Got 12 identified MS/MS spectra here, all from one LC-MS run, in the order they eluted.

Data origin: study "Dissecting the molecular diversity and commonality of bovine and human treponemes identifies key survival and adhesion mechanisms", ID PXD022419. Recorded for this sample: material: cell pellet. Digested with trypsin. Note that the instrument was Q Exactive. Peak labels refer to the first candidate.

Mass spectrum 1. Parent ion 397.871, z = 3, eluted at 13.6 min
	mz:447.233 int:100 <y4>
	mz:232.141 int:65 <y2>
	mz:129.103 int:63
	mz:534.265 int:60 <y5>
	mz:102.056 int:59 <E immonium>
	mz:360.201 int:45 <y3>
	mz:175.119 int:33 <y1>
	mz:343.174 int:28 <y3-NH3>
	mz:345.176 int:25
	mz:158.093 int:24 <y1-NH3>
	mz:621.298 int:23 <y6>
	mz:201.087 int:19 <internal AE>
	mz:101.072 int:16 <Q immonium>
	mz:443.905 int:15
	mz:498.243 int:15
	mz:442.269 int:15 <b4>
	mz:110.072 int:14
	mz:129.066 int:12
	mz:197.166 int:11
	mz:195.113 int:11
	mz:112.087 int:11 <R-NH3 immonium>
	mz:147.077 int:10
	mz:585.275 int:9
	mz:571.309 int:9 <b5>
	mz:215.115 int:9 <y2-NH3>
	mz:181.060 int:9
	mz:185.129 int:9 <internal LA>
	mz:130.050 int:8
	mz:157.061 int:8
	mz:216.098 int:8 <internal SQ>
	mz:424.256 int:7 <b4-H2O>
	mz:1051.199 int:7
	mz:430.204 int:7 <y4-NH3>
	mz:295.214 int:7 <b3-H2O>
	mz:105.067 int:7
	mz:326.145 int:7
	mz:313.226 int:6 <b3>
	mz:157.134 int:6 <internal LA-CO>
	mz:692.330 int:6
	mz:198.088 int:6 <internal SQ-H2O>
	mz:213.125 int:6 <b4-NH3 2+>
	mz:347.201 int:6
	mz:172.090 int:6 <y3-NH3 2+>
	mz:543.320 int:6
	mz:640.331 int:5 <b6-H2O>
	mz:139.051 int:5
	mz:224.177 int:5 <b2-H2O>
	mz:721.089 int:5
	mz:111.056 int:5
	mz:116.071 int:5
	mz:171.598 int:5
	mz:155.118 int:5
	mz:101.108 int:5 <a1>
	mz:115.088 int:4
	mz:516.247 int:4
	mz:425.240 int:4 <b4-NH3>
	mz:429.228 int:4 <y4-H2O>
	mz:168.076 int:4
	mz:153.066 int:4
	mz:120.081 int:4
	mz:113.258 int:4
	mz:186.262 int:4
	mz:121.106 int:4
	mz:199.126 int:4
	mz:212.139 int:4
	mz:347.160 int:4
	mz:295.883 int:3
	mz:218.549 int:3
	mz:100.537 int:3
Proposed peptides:
1. KLAEESSSQGR	99%

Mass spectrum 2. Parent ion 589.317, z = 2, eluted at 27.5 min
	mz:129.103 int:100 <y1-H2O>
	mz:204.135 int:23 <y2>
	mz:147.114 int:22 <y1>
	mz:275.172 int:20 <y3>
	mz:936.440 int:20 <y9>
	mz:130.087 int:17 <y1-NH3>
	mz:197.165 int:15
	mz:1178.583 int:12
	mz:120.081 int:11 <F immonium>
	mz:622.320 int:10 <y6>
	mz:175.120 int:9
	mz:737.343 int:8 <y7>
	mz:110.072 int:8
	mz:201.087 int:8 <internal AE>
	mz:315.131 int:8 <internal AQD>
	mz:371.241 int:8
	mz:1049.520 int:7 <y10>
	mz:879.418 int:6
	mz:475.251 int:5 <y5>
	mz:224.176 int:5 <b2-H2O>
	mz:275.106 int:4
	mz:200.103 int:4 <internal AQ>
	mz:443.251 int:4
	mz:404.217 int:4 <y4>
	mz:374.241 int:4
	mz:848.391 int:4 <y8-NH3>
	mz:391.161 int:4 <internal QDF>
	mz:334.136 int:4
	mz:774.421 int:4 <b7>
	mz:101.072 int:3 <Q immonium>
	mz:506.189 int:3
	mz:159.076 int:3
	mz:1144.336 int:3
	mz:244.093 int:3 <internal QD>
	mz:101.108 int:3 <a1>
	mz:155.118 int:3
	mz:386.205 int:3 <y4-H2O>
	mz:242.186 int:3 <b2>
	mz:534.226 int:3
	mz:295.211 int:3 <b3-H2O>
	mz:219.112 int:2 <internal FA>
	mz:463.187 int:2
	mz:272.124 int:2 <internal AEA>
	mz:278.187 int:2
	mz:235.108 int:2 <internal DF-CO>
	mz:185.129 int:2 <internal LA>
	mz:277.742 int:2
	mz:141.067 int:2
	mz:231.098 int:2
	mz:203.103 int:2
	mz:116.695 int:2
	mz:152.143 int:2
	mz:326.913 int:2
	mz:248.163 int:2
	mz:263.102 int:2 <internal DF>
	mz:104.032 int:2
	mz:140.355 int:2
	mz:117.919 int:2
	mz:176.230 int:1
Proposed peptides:
1. KLAQDFAEAGK	99%

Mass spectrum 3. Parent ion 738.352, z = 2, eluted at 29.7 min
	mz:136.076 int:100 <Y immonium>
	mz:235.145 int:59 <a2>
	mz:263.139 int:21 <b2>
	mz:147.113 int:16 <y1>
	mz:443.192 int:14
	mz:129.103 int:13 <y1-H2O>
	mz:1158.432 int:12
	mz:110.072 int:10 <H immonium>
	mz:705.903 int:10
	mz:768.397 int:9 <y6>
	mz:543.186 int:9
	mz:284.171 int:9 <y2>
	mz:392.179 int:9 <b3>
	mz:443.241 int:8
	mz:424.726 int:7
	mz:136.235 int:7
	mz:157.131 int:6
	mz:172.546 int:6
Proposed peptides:
1. VYEANMDLQQHK	90%

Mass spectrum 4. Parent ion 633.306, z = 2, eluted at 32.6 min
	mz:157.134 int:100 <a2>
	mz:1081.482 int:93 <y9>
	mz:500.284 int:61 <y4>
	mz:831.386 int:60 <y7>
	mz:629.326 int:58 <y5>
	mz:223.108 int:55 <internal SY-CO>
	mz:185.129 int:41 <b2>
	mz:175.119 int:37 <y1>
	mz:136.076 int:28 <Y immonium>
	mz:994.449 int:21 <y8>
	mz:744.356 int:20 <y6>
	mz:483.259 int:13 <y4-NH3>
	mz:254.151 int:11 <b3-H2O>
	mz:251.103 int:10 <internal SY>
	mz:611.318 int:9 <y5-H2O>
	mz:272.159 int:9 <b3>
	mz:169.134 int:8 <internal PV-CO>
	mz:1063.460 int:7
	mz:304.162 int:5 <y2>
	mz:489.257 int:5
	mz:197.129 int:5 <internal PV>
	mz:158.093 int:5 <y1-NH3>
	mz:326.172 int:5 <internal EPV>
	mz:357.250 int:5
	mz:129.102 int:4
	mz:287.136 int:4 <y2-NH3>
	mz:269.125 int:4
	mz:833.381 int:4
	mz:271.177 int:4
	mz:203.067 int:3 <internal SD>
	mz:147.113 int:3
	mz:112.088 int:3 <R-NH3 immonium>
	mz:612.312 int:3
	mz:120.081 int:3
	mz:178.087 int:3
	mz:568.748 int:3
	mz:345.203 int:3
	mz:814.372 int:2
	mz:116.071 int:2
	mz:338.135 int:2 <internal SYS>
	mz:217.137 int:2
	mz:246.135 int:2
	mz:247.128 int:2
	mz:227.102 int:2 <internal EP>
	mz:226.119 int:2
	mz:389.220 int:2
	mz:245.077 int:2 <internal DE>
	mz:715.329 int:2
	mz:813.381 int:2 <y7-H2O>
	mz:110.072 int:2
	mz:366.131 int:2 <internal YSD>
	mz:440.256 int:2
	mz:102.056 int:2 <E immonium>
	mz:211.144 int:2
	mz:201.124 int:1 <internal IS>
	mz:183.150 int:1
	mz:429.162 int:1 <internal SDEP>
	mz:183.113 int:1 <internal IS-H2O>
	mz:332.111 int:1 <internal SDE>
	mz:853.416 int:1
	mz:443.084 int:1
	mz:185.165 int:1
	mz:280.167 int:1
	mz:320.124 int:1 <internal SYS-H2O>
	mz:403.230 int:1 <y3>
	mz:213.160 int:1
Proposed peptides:
1. AISYSDEPVER	99%

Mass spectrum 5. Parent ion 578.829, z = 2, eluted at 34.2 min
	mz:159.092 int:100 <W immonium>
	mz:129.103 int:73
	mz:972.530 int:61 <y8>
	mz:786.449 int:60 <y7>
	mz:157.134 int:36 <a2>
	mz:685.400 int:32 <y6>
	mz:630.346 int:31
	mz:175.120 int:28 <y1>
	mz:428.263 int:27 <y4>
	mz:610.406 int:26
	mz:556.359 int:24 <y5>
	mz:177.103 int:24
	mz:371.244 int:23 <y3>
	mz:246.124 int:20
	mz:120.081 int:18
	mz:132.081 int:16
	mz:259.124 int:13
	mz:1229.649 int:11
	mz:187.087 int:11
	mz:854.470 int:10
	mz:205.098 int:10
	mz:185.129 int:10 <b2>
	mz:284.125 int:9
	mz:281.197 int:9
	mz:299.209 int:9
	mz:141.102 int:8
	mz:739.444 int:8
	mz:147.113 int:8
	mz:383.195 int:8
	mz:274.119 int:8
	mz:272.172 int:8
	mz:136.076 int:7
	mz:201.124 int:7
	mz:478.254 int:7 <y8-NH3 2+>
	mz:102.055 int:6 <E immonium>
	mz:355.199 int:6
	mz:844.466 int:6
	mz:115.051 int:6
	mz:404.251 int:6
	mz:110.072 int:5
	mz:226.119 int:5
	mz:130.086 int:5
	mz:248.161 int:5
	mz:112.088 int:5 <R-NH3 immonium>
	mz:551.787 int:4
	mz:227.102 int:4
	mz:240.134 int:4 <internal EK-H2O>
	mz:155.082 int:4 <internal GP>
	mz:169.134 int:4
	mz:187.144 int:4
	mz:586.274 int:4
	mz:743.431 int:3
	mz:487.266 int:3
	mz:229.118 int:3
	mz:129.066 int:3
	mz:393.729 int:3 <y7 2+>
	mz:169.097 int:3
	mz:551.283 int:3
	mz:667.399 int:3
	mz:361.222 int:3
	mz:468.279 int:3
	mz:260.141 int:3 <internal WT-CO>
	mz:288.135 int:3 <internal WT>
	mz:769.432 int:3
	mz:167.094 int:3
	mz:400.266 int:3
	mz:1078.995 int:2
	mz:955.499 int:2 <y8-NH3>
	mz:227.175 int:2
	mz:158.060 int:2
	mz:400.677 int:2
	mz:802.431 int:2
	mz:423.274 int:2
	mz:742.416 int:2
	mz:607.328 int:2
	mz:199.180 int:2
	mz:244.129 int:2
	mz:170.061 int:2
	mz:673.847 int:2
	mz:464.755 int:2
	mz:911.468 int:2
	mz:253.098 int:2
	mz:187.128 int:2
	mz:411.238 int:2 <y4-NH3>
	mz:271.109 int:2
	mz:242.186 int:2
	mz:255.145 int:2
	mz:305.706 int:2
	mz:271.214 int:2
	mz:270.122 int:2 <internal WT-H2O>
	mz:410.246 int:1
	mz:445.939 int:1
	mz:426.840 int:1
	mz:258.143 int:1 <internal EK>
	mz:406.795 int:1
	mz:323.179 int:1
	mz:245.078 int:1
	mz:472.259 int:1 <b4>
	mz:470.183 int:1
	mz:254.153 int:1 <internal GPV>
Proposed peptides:
1. ALWTEKGPVR	99%
Looks chimeric with: GKIIIPEGVTK (2+), giving y1 147.113, y2 248.161, b3 299.209, y4 404.251, y6 630.346, y7 743.431

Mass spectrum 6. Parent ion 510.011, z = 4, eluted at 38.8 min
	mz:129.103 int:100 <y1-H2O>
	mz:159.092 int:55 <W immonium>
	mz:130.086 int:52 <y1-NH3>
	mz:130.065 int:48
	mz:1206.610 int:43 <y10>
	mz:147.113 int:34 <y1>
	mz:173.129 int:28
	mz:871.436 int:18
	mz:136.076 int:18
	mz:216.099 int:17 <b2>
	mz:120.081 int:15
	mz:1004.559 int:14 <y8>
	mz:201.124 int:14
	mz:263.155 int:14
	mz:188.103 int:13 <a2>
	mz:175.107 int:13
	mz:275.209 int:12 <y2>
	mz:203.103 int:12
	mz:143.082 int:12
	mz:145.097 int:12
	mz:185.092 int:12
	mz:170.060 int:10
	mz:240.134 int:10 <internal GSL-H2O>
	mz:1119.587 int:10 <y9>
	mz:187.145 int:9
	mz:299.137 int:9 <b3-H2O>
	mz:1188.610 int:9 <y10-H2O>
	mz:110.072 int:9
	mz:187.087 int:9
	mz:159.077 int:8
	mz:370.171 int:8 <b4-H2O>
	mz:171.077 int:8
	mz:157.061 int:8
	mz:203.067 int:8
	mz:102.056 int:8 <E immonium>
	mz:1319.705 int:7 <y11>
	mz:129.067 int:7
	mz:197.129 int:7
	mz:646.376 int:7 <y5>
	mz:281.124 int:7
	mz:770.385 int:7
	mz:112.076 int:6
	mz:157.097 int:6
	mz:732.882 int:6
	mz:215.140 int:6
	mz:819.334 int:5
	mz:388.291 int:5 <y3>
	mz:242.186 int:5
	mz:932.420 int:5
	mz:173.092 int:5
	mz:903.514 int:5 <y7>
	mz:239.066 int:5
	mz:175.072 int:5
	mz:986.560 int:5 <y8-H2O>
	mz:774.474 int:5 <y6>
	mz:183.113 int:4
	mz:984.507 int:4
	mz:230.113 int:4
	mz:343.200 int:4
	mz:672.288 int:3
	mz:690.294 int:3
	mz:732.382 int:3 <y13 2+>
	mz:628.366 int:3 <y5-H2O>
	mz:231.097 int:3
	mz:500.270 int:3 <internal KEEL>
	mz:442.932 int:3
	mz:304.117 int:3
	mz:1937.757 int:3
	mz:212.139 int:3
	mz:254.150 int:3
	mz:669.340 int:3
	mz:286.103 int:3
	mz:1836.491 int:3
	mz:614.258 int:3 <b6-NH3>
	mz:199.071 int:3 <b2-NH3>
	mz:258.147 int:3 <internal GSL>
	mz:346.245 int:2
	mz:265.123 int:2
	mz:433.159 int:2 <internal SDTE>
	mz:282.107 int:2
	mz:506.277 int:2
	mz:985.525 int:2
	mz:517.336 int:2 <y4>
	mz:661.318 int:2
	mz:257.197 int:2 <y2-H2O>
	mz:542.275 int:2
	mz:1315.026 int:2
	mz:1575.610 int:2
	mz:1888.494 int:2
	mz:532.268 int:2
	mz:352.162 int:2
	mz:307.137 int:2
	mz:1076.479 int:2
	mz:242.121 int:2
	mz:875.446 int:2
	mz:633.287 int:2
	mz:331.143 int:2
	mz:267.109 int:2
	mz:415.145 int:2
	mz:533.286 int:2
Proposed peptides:
1. NTTAWGSLSDTEKEELKK	99%
Looks chimeric with: TTLSAAITTYC[Carbamidomethyl]AKK (3+), giving b2 203.103, y3 346.245, y4 506.277, y5 669.340, y6 770.385, y7 871.436

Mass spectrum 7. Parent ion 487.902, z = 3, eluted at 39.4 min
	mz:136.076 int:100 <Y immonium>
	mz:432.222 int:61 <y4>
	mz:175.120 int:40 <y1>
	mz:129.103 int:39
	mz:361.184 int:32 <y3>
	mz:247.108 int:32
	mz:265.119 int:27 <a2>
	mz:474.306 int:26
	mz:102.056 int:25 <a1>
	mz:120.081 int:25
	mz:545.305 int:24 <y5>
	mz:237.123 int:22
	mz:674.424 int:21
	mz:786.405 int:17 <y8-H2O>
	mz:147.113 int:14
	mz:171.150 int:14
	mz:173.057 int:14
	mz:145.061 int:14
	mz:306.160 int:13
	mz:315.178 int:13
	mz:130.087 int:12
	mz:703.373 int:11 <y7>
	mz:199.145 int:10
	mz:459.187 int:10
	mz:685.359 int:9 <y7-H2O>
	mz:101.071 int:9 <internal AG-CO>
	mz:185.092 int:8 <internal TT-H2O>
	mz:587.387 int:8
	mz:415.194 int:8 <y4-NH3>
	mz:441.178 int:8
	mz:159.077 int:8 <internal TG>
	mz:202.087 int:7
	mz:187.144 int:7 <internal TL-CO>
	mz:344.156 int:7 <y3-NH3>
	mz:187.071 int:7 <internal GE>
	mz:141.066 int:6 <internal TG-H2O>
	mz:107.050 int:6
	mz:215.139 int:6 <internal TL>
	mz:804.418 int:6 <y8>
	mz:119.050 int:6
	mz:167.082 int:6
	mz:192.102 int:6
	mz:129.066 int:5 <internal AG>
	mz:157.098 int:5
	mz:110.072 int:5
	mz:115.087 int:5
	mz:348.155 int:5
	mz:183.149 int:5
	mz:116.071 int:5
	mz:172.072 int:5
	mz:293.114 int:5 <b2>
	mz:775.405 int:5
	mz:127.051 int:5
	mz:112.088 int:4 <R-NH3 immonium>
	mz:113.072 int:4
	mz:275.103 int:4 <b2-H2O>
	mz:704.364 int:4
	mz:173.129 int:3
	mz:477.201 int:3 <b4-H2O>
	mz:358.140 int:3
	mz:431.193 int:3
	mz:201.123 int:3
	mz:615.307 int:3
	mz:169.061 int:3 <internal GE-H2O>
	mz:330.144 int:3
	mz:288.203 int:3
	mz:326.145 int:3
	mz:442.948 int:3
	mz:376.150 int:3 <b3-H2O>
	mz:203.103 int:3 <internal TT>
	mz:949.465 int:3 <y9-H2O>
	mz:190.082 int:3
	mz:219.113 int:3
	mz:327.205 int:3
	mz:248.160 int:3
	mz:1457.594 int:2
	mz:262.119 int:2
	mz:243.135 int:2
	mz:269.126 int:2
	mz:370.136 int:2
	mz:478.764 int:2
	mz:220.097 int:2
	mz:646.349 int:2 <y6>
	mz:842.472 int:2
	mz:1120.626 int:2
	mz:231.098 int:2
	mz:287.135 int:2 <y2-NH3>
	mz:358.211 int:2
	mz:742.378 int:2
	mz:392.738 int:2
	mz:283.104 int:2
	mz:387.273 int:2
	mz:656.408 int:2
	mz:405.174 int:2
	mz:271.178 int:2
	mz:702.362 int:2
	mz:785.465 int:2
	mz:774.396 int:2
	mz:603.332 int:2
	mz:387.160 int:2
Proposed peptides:
1. EYTTYTGTLAGER	99%

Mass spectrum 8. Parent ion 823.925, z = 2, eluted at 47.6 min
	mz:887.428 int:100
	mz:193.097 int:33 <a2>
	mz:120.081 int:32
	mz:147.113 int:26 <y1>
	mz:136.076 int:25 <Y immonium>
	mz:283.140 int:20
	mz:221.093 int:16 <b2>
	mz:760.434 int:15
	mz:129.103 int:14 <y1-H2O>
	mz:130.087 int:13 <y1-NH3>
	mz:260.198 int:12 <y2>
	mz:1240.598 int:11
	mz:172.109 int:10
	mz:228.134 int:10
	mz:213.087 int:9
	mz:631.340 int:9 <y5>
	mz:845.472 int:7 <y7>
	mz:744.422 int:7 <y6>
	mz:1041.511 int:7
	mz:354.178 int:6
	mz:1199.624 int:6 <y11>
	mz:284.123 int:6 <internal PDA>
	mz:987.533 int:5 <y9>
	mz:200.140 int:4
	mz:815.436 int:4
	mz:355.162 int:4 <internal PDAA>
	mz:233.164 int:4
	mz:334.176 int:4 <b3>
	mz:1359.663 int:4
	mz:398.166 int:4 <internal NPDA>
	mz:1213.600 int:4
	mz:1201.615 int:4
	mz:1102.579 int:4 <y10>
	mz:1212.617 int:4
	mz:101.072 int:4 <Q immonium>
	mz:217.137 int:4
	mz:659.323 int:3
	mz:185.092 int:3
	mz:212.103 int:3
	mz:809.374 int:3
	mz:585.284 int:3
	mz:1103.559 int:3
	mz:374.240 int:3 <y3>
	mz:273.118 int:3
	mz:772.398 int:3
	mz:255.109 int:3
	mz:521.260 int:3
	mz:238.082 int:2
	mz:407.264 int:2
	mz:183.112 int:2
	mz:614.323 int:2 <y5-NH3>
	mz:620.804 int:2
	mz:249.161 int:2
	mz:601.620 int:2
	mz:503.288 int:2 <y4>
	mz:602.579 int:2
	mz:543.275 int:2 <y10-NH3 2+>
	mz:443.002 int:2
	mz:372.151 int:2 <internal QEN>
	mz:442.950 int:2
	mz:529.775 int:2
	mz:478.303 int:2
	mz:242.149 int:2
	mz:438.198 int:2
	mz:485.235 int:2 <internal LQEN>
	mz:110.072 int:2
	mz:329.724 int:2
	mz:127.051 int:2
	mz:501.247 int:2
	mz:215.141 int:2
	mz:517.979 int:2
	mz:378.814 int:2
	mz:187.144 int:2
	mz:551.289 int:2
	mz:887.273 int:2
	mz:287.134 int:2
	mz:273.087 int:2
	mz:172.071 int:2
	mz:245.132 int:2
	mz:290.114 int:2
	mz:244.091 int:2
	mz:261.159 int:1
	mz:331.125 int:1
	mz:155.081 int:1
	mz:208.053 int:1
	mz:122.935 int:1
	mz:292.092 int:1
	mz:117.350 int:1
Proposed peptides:
1. GYINPDAATLQENIK	99%

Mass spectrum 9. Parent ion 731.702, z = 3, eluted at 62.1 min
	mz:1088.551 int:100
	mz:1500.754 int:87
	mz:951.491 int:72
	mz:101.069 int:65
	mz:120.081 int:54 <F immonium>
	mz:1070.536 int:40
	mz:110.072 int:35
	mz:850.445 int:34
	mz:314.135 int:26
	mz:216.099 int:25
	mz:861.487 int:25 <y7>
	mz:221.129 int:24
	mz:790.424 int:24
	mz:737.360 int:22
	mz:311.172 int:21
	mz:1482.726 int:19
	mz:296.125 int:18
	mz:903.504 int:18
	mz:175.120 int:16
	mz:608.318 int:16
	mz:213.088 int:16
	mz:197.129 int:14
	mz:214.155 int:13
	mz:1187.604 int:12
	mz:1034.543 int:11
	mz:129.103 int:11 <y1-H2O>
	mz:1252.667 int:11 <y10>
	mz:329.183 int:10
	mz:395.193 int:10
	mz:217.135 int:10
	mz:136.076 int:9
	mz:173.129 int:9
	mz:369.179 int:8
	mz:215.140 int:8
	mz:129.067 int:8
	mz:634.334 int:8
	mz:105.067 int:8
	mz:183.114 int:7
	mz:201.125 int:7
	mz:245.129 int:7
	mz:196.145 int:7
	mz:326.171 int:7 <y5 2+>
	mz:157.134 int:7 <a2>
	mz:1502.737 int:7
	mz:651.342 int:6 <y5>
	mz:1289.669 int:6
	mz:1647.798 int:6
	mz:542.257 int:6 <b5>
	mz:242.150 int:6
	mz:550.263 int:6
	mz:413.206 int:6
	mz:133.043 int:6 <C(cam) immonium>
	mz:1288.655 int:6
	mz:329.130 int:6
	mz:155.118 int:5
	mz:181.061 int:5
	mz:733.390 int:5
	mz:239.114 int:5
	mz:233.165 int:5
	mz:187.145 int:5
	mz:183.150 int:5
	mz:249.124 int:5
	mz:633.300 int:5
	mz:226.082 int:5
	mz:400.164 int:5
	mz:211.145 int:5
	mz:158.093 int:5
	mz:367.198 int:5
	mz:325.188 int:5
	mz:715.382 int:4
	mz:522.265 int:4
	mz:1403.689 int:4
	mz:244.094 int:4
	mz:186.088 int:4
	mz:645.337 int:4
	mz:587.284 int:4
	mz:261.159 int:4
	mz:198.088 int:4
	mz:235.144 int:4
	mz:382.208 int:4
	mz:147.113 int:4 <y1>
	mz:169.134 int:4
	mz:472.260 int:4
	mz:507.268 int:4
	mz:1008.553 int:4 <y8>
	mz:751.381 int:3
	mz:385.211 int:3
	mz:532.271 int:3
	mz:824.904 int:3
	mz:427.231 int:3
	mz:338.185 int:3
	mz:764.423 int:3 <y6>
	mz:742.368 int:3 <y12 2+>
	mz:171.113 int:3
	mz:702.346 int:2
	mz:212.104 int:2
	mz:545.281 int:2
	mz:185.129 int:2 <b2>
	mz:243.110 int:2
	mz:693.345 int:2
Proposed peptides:
1. LANENPAC[Carbamidomethyl]APFFPLFNDKK	90%
Looks chimeric with: LSQITFPDTVHTIETNAFR (3+), giving y1 175.120, b2 201.125, b3 329.183, y4 507.268, y5 608.318, y6 737.360, y7 850.445, y8 951.491, y9 1088.551, y11 1288.655, y12 1403.689

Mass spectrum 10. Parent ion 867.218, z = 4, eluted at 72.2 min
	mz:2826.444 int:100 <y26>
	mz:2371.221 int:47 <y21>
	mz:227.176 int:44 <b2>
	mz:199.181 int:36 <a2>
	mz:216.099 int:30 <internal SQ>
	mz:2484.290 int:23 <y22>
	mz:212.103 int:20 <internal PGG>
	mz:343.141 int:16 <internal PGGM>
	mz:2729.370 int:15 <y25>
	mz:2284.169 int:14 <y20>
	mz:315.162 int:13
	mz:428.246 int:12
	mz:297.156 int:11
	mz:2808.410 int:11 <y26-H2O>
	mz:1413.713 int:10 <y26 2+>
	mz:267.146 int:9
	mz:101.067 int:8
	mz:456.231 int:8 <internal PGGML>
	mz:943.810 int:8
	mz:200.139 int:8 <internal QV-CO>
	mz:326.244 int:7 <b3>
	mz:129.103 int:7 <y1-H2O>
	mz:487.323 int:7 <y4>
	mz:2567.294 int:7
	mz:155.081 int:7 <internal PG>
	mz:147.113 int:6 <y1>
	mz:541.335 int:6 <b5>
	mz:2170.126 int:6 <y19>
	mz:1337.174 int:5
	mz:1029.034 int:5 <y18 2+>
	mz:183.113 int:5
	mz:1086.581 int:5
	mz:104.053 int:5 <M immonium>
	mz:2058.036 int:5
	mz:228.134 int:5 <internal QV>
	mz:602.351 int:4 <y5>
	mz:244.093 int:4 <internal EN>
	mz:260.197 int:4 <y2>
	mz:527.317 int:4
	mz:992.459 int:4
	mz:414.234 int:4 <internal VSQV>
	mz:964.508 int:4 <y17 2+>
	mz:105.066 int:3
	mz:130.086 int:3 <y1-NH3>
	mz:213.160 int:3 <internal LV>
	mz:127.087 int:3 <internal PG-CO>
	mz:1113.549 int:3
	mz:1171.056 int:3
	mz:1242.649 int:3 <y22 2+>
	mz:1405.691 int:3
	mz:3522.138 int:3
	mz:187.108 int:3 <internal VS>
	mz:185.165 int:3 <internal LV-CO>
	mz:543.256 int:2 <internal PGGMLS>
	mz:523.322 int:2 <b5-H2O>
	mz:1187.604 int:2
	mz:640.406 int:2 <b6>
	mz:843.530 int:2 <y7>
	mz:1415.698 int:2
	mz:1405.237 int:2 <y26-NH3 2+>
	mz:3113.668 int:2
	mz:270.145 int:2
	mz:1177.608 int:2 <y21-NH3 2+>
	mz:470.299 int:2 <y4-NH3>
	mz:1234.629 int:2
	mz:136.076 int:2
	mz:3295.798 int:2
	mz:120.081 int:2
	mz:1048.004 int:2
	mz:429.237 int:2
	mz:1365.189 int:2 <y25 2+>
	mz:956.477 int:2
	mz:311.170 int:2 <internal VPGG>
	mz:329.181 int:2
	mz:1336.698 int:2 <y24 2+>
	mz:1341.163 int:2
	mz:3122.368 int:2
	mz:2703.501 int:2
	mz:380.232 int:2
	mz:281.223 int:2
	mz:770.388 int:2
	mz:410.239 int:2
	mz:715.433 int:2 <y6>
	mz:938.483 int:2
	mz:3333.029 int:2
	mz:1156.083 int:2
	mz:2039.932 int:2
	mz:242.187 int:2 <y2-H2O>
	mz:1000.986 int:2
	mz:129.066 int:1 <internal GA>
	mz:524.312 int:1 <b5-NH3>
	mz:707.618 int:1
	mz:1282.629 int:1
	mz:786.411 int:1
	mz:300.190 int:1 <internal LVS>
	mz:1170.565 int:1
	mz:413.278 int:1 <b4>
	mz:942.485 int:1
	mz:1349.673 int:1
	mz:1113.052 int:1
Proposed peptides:
1. ILVSQVPGGMLSNLENQLRDQGASDKIDQVLK	99%

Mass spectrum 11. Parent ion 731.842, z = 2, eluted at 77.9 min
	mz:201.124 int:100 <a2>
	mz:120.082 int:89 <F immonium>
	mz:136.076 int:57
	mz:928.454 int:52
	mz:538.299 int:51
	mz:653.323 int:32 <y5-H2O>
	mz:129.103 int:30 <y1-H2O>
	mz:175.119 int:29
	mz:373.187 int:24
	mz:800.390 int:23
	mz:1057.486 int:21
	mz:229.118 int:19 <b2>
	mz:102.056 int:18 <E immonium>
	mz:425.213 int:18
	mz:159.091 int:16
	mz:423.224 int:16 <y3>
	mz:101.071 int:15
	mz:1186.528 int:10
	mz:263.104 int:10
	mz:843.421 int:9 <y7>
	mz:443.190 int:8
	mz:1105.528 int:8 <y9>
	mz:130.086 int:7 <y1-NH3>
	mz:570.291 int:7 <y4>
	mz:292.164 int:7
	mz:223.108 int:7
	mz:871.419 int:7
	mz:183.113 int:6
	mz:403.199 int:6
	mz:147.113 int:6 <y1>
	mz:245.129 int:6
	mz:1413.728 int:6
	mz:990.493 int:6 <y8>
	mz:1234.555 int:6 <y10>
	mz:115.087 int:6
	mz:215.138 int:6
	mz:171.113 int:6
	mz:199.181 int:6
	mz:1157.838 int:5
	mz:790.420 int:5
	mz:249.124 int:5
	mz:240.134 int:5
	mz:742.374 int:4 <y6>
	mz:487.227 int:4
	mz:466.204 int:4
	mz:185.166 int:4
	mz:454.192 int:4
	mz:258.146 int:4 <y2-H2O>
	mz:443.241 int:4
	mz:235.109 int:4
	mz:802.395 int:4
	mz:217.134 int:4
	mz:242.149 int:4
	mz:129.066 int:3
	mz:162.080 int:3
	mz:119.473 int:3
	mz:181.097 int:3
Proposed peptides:
1. DLEDFTATFFEK	99%

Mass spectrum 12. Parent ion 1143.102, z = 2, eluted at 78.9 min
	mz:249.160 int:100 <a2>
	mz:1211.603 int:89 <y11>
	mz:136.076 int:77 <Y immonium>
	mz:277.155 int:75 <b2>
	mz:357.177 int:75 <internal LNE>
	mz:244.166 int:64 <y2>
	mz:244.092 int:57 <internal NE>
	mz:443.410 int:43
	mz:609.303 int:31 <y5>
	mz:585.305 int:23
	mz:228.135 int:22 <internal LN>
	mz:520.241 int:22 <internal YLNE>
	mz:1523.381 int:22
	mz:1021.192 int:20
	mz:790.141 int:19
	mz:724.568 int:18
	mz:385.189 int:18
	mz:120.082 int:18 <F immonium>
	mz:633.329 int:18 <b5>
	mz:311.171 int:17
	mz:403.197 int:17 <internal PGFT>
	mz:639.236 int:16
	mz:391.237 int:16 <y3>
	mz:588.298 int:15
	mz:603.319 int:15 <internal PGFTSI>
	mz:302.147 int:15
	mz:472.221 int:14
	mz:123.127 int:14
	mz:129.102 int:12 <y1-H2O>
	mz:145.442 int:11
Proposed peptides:
1. IYLNEINTIPGFTSISMFPK	90%